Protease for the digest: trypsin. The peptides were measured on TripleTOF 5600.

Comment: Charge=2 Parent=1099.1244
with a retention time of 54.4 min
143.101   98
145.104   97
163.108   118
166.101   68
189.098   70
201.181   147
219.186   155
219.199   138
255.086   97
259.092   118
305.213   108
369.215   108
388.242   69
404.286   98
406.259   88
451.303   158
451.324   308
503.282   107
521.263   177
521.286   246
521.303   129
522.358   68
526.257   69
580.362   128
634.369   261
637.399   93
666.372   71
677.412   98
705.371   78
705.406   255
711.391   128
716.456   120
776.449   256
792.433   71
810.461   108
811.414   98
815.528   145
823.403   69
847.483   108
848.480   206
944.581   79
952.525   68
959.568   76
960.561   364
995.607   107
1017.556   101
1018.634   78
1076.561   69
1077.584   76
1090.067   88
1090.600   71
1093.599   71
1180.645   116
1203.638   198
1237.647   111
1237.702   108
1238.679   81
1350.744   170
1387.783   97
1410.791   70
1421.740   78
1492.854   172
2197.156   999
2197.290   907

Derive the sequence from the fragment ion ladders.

The uncharged mass of the precursor at m/z 1099.1244 (2+) is 2196.234 Da.

Reading from the C-terminal end, the y series starts at water plus a proton (19.018):
y1 451.324: +432.306 = K(+304.21)
y2 580.362: +129.038 = E
y3 711.391: +131.029 = M
y4 810.461: +99.070 = V
y(n) 1180.645: +370.184 = a gap, not read here
y(n) 1350.744: +170.099 = a gap, perhaps A + V, or G + L/I
The last y ion falls 846.50 short of MH+, which corresponds to a gap, not read here

b-ion series, N-terminus onward, starting at 1.007 (a proton):
b1 406.259: +405.252 = T with the terminal +304.21
b2 521.286: +115.027 = D
b3 634.369: +113.083 = L/I
b4 705.406: +71.037 = A
b5 776.449: +71.043 = A
b6 847.483: +71.034 = A
b7 960.561: +113.078 = L/I
b(n) 1203.638: +243.077 = a gap, perhaps D + Q, or E + N

Between the cleavages of b 960.561 and y 1180.645, by the precursor mass: 57.04 = G
Between the cleavages of b 1203.638 and y 1180.645, by the precursor mass: 186.03 = a gap, not read here
Between the cleavages of b 1203.638 and y 810.461, by the precursor mass: 184.15 = a gap, not read here

Partial sequence: [iTRAQ8plex]-TDLAAALG[186.03 Da][184.15 Da]VMEK[iTRAQ8plex]. L = Leu or Ile.

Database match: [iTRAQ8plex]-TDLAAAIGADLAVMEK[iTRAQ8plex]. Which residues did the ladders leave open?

The gap of 186.03 is AD, calculated 186.064.
The gap of 184.15 is LA, calculated 184.121.
The peptide's calculated mass is 2196.229 Da.

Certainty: 0.99
Marked peaks:
451.324	y(1)
580.362	y(2)
711.391	y(3)
810.461	y(4)
1180.645	y(8)
1350.744	y(10)
1492.854	y(12)
406.259	b(1)
521.286	b(2)
634.369	b(3)
705.406	b(4)
776.449	b(5)
847.483	b(6)
960.561	b(7)
1203.638	b(10)
1387.783	b(12)
503.282	b(2)-H2O
677.412	a(4)
1090.600	p-NH3^2
305.213	intact tag